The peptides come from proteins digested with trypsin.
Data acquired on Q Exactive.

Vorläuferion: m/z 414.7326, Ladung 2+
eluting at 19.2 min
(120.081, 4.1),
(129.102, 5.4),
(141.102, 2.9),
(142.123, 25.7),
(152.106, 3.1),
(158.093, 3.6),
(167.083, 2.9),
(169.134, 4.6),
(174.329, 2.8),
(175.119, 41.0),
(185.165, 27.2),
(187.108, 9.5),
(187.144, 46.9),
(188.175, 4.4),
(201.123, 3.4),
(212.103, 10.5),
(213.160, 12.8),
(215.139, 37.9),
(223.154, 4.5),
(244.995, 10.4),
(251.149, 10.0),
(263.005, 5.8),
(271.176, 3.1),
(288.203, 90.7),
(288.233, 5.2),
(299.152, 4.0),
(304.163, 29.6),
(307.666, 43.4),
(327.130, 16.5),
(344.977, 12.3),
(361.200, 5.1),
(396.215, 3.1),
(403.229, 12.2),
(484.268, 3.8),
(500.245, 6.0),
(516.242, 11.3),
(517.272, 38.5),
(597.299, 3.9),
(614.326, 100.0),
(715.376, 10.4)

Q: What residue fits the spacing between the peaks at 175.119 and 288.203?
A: The observed gap, 113.084, agrees with the residue mass of leucine or isoleucine (L/I), 113.084.

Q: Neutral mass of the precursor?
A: (m/z − 1.00728) × 2 = 827.451 Da.

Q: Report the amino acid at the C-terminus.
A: It is arginine (R).

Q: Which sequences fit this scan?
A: ITPNDLR - 0.99

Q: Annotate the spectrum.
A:
158.093: y1-NH3
175.119: y1
187.144: a2
212.103: internal PN
215.139: b2
271.176: y2-NH3
288.203: y2
299.152: y5-NH3++
307.666: y5++
327.130: internal PND
403.229: y3
500.245: y4-NH3
517.272: y4
597.299: y5-NH3
614.326: y5
715.376: y6

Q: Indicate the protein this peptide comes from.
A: Glutaminase GtaA (AFUA_3G07030, Q4WWT9, Aspergillus fumigatus), residues 125 to 131 (not unique: other genes encoding it, 1).

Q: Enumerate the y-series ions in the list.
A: y1, y2, y3, y4, y5 and y6.

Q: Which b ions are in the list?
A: b2.